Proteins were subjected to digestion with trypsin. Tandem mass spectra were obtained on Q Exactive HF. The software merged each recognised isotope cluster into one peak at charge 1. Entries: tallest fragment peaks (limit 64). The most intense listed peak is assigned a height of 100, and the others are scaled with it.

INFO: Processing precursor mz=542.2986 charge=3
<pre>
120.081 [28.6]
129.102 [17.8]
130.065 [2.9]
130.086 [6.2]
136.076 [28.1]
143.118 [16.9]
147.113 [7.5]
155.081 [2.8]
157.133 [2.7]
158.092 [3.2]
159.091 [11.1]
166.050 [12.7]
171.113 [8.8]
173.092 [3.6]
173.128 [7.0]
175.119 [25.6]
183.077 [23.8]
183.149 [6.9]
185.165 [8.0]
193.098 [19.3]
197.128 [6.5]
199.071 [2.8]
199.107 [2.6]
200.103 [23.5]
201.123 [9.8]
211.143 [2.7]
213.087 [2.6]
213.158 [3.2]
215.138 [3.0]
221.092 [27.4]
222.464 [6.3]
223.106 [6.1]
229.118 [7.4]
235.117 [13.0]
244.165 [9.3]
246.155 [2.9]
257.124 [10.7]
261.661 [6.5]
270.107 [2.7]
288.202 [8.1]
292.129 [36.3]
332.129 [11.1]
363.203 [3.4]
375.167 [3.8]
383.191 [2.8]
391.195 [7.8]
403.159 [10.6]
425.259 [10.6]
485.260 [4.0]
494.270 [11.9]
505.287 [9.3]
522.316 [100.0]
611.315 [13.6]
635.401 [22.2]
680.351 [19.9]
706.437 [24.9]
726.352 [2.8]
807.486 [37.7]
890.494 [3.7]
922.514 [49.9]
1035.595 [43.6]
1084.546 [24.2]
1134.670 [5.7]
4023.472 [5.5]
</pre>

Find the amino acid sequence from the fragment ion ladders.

The precursor, m/z 542.2986 with charge state 3+, has neutral mass 1623.874 Da.

Take water plus a proton (19.018) as the start and read the y series from the C-terminus:
y1 175.119: +156.101 = R
y2 288.202: +113.083 = L/I
y3 425.259: +137.057 = H
y4 522.316: +97.057 = P
y5 635.401: +113.085 = L/I
y6 706.437: +71.036 = A
y7 807.486: +101.049 = T
y8 922.514: +115.028 = D
y9 1035.595: +113.081 = L/I
y10 1134.670: +99.075 = V
From the end of the y ladder to the whole peptide (MH+): 490.21 = an unresolved gap

b-ion series, N-terminus onward, starting at 1.007 (a proton):
b2 200.103: +199.096 = a gap that may be A + Q (this step gives no order)
b3 257.124: +57.021 = G

From b 257.124, y 1134.670 and the neutral mass: 234.09 = a gap that may be A + Y, or F + S, or H + P (this step gives no order)

The steps fix <gap 199.096>G<gap 234.09>VLDTALPHLR, where a mass stands for residues that they leave open. L = Leu or Ile.

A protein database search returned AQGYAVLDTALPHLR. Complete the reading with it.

199.096 Da is AQ, whose residues add up to 199.096.
234.09 Da is YA, whose residues add up to 234.100.
The whole peptide comes to 1623.873 Da, against 1623.874 measured.

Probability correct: 99%
What each peak is: 136.076: imm Y, 143.118: internal AV-CO, 155.081: internal TA-H2O, 158.092: y1-NH3, 171.113: internal AV, 173.092: internal TA, 175.119: y1, 183.077: b2-NH3, 183.149: internal LP-CO, 185.165: internal VL-CO, 193.098: internal GY-CO, 200.103: b2, 201.123: internal LD-CO, 211.143: internal LP, 213.158: internal VL, 221.092: internal GY, 229.118: internal LD, 257.124: b3, 261.661: y4²⁺, 288.202: y2, 292.129: internal GYA, 391.195: internal GYAV, 403.159: b4-NH3, 425.259: y3, 505.287: y4-NH3, 522.316: y4, 635.401: y5, 706.437: y6, 807.486: y7, 922.514: y8, 1035.595: y9, 1134.670: y10